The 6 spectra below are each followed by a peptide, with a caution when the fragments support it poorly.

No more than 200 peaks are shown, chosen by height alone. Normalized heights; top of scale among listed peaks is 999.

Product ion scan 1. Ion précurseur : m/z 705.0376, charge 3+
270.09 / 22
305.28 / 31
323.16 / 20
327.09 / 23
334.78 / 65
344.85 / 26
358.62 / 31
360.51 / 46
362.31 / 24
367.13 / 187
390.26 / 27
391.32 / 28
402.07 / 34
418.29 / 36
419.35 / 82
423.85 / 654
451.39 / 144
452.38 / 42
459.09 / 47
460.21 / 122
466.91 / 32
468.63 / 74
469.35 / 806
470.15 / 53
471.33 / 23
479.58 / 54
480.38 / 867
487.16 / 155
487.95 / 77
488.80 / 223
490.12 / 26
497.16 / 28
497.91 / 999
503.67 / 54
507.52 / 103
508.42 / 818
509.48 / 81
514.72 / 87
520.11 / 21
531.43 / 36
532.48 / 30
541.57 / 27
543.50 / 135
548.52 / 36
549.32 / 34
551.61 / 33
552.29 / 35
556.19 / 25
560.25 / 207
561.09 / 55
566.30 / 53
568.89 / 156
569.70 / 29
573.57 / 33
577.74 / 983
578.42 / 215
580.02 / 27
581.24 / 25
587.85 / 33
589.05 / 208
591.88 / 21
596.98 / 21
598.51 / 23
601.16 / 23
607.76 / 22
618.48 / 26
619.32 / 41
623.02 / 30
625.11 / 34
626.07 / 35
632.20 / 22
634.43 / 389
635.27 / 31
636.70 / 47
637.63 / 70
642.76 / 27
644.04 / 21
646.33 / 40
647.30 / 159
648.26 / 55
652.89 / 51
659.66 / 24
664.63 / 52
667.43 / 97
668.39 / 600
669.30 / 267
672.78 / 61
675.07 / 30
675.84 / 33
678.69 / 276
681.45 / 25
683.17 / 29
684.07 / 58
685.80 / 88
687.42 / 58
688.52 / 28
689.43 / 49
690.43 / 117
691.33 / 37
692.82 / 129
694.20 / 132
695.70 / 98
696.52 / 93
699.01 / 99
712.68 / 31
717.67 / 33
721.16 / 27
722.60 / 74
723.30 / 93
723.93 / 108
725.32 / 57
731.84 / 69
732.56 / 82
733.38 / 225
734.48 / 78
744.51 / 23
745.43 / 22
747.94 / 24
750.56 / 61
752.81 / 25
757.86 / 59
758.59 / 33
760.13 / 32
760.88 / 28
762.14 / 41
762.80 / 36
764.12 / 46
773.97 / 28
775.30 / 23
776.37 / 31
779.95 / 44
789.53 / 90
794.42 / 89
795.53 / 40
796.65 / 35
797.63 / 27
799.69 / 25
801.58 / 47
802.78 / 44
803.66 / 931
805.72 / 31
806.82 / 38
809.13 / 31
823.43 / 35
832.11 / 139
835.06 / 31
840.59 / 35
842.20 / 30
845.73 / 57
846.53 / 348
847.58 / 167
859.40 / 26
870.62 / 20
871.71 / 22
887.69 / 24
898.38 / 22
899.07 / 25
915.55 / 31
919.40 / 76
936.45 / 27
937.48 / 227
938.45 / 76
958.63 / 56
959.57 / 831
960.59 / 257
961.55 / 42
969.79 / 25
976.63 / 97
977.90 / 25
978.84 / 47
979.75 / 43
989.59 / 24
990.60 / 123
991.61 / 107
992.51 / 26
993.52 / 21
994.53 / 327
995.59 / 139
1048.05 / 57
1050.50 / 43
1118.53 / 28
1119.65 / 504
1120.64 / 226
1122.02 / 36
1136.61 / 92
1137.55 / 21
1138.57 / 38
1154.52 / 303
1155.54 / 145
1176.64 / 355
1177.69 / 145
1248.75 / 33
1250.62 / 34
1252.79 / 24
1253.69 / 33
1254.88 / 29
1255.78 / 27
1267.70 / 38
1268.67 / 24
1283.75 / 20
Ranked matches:
1. (tmtpro)-SGANVLIC(cam)GPN(deam)GC(cam)GK(tmtpro) 0.90
Identified fragments:
b6²⁺: 423.85
y1: 451.39
y1 iso1: 452.38
y6²⁺: 469.35
b7²⁺: 480.38
y7²⁺: 497.91
y2: 508.42
y2 iso1: 509.48
b8²⁺: 560.25
y8²⁺: 577.74
b9²⁺: 589.05
y9²⁺ or b4: 634.43
y3: 668.39
y3 iso1: 669.30
parent-H2O³⁺: 699.01
b12²⁺: 723.30
b5: 733.38
b5 iso1: 734.48
b13-H2O²⁺: 794.42
b13²⁺: 803.66
b14²⁺: 832.11
b6: 846.53
b6 iso1: 847.58
y6: 937.48
y6 iso1: 938.45
b7: 959.57
b7 iso1: 960.59
y7: 994.53
y7 iso1: 995.59
b8: 1119.65
b8 iso1: 1120.64
y8: 1154.52
y8 iso1: 1155.54
b9: 1176.64
b9 iso1: 1177.69
y9: 1267.70
y9 iso1: 1268.67

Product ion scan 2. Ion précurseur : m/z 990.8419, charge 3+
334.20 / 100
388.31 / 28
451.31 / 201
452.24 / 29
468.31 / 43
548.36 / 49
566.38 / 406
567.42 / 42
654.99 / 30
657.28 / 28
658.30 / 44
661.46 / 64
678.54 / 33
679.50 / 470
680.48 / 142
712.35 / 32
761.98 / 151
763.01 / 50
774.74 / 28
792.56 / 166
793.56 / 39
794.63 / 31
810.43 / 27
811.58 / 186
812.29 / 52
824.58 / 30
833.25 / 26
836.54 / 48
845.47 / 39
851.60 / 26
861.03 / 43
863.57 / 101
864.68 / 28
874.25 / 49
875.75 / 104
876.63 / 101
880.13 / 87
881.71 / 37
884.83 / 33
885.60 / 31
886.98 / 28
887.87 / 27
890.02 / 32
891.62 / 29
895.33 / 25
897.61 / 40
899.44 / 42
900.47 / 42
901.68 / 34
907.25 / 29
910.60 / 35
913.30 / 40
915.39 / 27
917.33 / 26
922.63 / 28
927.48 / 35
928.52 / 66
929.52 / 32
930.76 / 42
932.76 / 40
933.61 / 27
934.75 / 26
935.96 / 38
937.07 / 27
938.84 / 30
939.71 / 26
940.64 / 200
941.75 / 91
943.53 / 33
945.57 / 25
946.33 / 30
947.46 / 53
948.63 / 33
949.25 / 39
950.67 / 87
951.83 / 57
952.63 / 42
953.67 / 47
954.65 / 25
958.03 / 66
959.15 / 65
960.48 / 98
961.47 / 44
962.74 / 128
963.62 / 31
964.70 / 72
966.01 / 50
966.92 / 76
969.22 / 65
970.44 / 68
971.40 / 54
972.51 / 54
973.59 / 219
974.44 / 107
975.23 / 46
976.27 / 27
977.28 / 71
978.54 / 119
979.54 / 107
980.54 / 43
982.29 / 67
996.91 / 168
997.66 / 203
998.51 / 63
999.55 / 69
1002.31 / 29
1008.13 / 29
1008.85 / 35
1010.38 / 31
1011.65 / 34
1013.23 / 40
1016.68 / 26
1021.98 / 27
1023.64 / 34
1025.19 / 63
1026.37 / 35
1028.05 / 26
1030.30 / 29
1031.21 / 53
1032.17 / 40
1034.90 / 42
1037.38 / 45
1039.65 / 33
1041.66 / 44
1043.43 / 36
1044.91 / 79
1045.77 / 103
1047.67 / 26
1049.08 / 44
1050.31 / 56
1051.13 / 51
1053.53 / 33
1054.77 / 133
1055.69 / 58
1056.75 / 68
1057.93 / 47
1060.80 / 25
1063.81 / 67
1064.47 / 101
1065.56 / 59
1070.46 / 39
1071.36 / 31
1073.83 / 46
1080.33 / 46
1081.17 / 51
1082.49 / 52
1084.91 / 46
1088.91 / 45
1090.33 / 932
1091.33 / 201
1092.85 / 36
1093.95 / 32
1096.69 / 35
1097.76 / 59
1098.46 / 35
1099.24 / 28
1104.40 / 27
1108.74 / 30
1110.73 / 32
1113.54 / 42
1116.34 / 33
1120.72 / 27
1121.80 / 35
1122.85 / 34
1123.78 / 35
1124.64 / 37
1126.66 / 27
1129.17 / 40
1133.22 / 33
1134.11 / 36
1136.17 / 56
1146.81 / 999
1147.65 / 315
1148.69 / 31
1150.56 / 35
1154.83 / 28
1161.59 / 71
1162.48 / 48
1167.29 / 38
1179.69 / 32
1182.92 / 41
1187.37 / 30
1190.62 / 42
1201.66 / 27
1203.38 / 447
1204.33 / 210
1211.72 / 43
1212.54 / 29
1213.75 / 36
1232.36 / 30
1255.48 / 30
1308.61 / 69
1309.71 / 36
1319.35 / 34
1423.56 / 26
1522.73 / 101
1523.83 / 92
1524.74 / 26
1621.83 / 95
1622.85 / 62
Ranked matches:
1. (tmtpro)-YTNN(deam)EAYFDVVEEIDAIIDK(tmtpro) 0.50
2. (tmtpro)-YTN(deam)NEAYFDVVEEIDAIIDK(tmtpro) 0.45
The site of the modification is ambiguous.
Identified fragments for the leading candidate:
y1: 451.31
y1 iso1: 452.24
b1: 468.31
y2: 566.38
y2 iso1: 567.42
y3: 679.50
y3 iso1: 680.48
b10²⁺: 761.98
y4: 792.56
y4 iso1: 793.56
b11²⁺: 811.58
y5: 863.57
y5 iso1: 864.68
b12²⁺: 875.75
b5: 927.48
b13²⁺: 940.64
y6: 978.54
b14²⁺: 996.91
b15-H2O²⁺: 1045.77
b15²⁺: 1054.77
b16²⁺: 1090.33
b17²⁺: 1146.81
b7: 1161.59
b7 iso1: 1162.48
b18²⁺: 1203.38
b8: 1308.61
b8 iso1: 1309.71
b9: 1423.56
b10: 1522.73
b10 iso1: 1523.83
b11: 1621.83
b11 iso1: 1622.85

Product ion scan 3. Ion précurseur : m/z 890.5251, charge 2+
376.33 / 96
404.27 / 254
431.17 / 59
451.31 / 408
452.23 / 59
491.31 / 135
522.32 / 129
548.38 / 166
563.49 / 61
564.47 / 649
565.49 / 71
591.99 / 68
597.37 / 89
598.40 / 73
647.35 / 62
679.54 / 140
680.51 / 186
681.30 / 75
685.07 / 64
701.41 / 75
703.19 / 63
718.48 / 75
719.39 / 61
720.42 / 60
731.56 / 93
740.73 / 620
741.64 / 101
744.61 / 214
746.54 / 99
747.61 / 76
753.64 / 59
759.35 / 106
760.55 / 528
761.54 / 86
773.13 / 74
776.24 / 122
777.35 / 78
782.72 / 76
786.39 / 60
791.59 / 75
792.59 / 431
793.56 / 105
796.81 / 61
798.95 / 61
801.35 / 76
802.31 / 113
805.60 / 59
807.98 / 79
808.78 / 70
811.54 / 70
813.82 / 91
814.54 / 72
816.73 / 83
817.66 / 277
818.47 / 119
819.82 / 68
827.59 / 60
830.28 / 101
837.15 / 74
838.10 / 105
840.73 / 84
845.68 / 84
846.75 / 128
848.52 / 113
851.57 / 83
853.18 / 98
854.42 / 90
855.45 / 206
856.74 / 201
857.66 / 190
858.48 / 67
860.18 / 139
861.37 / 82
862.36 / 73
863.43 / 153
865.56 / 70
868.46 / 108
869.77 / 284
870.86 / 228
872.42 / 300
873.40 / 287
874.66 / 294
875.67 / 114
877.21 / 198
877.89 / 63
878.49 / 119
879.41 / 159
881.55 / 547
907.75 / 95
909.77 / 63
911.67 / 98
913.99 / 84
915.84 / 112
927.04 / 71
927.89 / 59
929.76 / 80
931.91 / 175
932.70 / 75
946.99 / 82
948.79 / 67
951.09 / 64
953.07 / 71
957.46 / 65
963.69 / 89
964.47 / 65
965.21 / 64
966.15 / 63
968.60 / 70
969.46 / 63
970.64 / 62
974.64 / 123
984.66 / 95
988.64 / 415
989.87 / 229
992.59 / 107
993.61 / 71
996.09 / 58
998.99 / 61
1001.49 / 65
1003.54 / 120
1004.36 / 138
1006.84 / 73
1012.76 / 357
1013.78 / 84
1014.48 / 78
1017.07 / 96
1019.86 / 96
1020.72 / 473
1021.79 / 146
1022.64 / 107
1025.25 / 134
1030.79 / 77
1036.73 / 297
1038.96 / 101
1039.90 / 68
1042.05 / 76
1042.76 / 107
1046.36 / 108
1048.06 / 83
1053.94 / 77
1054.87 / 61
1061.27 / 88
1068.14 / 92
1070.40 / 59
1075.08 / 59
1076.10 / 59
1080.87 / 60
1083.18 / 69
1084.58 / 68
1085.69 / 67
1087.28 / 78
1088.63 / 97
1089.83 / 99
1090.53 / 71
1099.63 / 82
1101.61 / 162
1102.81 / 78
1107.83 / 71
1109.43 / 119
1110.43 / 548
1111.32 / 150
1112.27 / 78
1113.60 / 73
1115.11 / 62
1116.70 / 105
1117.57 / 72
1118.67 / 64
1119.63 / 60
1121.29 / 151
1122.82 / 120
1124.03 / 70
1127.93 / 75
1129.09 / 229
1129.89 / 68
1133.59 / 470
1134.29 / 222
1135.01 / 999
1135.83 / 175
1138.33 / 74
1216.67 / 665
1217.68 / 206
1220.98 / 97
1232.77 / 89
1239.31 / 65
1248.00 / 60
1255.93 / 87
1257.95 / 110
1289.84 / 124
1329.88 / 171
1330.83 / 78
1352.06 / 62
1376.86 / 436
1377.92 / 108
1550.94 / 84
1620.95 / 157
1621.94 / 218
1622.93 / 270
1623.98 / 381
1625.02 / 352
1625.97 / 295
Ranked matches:
1. (tmtpro)-VSGPDLDLN(deam)LK(tmtpro) 0.99
Identified fragments:
a1: 376.33
b1: 404.27
y1: 451.31
y1 iso1: 452.23
b2: 491.31
b3: 548.38
y2: 564.47
y2 iso1: 565.49
y3: 679.54
b5: 760.55
b5 iso1: 761.54
y4: 792.59
y4 iso1: 793.56
parent-H2O²⁺: 881.55
y5: 907.75
b7: 988.64
y6: 1020.72
y6 iso1: 1021.79
b8: 1101.61
b8 iso1: 1102.81
b9: 1216.67
b9 iso1: 1217.68
y8: 1232.77
y9: 1289.84
b10: 1329.88
b10 iso1: 1330.83
y10: 1376.86
y10 iso1: 1377.92

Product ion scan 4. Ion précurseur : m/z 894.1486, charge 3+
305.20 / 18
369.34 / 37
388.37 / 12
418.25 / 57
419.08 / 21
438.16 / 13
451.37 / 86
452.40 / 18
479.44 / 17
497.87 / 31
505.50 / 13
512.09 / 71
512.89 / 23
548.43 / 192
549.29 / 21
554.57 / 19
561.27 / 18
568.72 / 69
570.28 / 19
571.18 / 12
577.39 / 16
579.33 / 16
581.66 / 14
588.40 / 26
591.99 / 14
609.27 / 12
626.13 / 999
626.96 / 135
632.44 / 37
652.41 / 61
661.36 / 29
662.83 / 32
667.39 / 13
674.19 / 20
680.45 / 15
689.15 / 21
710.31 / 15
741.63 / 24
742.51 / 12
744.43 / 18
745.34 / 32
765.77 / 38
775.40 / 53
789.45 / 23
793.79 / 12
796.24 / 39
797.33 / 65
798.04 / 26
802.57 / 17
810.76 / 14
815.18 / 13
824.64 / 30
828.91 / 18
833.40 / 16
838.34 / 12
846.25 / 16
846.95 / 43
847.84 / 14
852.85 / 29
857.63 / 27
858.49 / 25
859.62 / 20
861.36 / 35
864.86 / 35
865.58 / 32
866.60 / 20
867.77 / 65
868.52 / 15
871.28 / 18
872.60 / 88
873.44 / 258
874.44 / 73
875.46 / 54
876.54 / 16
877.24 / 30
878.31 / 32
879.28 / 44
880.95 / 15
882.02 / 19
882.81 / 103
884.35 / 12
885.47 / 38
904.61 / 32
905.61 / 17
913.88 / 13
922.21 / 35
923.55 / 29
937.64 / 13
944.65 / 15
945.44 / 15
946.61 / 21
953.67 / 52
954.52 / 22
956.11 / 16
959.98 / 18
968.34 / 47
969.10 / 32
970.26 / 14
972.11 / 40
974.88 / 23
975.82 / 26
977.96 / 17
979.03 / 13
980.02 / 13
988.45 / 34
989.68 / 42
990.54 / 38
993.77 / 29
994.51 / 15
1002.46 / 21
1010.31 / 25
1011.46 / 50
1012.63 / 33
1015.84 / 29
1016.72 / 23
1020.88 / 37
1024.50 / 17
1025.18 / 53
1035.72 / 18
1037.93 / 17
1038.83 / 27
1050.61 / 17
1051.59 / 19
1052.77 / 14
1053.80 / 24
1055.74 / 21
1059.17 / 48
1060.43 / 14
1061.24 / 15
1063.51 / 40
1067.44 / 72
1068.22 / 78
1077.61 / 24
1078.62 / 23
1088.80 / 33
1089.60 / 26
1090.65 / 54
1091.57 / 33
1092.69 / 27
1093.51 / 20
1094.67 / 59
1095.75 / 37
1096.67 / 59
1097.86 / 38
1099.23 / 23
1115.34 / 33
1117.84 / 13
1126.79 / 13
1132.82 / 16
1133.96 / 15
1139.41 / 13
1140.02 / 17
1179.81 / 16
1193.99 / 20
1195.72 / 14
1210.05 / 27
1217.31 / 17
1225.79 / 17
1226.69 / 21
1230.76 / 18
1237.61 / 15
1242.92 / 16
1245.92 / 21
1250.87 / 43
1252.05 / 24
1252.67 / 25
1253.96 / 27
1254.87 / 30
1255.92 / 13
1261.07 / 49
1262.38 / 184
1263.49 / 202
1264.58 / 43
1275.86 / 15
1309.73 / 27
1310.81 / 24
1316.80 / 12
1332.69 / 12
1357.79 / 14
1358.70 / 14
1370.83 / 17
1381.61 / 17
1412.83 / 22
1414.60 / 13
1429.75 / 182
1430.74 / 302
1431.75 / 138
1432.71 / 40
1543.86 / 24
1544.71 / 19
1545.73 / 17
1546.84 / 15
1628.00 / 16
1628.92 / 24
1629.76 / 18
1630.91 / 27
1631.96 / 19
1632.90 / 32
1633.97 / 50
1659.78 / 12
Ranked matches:
1. (tmtpro)-K(tmtpro)VWLDPN(deam)ETNEIANANSR 0.65
2. (tmtpro)-K(tmtpro)VWLDPNETN(deam)EIANANSR 0.15
3. anything else 0.20
The site of the modification is ambiguous.
Identified fragments for the leading candidate:
b5²⁺: 626.13
y6: 632.44
y7: 745.34
y9: 988.45
b5: 1250.87
b5 iso1: 1252.05
y13: 1430.74
y13 iso1: 1431.75

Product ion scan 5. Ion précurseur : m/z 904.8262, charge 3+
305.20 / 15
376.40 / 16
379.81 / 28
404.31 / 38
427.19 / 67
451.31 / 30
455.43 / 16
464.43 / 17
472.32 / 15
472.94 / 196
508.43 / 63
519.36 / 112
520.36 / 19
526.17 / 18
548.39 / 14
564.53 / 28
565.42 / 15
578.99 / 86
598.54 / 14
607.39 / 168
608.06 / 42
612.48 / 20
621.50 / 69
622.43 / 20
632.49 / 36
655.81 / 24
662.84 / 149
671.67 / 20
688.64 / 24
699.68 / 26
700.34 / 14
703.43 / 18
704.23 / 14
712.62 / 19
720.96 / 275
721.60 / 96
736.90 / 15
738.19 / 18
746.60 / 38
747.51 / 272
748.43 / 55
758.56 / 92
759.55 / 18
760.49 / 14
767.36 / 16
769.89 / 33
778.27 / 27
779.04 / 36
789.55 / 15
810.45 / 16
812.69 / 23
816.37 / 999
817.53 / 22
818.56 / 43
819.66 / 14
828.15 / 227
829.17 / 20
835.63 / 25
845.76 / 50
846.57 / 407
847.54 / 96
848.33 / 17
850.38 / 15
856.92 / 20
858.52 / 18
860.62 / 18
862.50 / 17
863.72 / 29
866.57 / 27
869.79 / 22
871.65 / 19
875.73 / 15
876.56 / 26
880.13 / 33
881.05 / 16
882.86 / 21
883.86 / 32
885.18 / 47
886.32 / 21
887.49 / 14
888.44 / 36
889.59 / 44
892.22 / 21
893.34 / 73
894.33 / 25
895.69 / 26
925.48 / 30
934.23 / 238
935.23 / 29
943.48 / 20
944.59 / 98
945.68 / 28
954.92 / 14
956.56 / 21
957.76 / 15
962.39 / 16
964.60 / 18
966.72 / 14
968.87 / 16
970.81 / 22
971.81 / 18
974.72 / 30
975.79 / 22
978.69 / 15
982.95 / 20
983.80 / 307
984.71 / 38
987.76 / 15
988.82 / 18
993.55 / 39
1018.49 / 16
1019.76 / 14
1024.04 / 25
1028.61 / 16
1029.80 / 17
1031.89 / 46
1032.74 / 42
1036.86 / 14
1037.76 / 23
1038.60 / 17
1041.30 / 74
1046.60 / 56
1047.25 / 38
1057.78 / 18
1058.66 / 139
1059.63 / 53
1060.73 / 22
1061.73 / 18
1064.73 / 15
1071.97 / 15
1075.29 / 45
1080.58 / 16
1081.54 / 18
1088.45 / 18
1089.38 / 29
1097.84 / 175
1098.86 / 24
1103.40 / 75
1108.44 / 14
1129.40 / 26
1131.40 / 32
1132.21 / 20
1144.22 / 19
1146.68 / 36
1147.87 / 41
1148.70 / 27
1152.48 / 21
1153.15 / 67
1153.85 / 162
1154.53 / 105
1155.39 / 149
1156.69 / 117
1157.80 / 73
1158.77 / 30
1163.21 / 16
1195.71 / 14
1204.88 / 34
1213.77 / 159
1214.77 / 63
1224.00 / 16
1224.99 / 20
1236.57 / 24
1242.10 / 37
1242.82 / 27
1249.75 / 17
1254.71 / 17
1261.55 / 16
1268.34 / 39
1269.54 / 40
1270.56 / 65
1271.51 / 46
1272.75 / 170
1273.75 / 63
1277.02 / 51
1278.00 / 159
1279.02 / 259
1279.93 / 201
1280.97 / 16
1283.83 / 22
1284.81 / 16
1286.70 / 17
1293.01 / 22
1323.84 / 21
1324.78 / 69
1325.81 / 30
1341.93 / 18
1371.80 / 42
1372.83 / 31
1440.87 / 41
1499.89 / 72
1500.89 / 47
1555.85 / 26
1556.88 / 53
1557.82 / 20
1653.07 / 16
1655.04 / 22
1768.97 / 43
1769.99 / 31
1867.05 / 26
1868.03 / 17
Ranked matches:
1. (tmtpro)-VDIDVPDVDVQGPDWH(cam)LK(tmtpro) 0.70
2. anything else 0.30
Identified fragments:
b1: 404.31
y1: 451.31
y4²⁺: 472.94
b2: 519.36
b2 iso1: 520.36
y2: 564.53
y6²⁺: 578.99
y7²⁺: 607.39
b3: 632.49
y9²⁺: 720.96
b4: 747.51
b4 iso1: 748.43
y3: 758.56
y3 iso1: 759.55
y11²⁺: 828.15
b5: 846.57
b5 iso1: 847.54
y13²⁺: 934.23
y4: 944.59
y4 iso1: 945.68
y14²⁺: 983.80
y15²⁺: 1041.30
b7: 1058.66
y16²⁺: 1097.84
y17²⁺: 1155.39
y6: 1156.69
y7: 1213.77
y7 iso1: 1214.77
b9: 1272.75
b9 iso1: 1273.75
y8-NH3: 1324.78
y8-NH3 iso1: 1325.81
b10: 1371.80
b10 iso1: 1372.83
y9: 1440.87
b11: 1499.89
b11 iso1: 1500.89
y10: 1555.85
b12: 1556.88
b12 iso1: 1557.82
y11: 1655.04
b14: 1768.97
y13: 1867.05
y13 iso1: 1868.03

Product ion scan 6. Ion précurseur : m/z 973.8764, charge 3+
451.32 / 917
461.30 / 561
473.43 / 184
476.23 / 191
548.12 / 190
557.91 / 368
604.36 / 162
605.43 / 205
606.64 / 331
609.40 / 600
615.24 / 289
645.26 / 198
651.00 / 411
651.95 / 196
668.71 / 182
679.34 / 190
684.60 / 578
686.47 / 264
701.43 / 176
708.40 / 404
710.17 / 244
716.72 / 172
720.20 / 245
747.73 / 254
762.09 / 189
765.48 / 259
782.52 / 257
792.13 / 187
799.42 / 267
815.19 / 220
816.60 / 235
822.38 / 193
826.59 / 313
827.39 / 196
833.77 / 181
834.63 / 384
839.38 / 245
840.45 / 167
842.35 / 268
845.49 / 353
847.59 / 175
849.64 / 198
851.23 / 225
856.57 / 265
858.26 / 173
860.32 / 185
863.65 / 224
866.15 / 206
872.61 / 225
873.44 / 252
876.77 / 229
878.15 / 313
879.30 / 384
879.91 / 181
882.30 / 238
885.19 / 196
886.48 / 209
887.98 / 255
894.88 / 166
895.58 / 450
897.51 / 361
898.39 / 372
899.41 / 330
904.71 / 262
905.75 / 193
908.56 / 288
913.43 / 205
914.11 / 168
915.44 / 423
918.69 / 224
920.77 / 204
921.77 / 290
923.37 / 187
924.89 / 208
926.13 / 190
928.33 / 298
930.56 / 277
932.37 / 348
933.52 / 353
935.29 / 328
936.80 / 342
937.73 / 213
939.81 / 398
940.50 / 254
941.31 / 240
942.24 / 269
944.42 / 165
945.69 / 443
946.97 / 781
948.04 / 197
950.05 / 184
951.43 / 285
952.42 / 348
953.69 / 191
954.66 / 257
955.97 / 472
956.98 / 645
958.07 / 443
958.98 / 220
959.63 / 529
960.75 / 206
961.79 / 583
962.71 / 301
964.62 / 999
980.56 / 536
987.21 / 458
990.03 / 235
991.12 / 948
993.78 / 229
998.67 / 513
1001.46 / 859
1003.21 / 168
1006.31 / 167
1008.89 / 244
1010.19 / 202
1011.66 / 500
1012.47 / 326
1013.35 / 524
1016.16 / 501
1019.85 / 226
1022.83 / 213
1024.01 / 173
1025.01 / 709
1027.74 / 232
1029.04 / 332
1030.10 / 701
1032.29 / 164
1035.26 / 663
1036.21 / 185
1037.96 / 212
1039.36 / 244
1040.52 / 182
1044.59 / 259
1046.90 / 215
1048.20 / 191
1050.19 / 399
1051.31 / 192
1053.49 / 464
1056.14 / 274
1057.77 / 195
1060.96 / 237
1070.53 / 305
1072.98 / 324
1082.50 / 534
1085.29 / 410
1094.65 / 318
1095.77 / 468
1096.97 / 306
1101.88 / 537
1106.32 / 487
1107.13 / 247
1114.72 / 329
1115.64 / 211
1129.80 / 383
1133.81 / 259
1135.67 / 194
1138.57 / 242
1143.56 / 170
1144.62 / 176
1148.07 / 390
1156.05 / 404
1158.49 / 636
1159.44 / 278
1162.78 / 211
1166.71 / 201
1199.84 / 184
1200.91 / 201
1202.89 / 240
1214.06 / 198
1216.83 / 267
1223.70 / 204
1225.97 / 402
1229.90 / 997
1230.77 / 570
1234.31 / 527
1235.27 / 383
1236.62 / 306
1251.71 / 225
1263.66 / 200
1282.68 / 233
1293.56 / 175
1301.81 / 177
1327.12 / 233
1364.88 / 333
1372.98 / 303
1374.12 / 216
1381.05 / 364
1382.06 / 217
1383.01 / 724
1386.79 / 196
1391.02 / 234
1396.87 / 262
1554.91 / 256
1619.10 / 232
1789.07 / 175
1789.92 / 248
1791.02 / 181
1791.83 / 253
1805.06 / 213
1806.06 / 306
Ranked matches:
1. (tmtpro)-GVPQIEVTFDIDAN(deam)GIVHVSAK(tmtpro) with an M+1 precursor 0.85
2. anything else 0.15
Identified fragments:
y1: 451.32
b2: 461.30
y3: 609.40
b4: 686.47
y4 or y11²⁺: 708.40
b5: 799.42
y13²⁺: 822.38
y5: 845.49
y6: 944.42
y15²⁺: 946.97
b7: 1027.74
y7: 1057.77
b18²⁺: 1106.32
y8: 1114.72
y8 iso1: 1115.64
b19²⁺: 1156.05
y20²⁺ or y9: 1229.90
b14: 1805.06

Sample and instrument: The sample was taken from Homo sapiens. Recorded for this sample: strain: HEK293A; material: cells; extract: streptavidin pulldown of biotinylated proteins; multiplexed conditions: Galphaq(Q209L)-TurboID, Galphaq(wild type)-TurboID, TurboID-CaaX control. The digestion used trypsin. Peptides were fragmented with CID and the spectra were recorded on Orbitrap Fusion. Fragment tolerance: 0.5 m/z.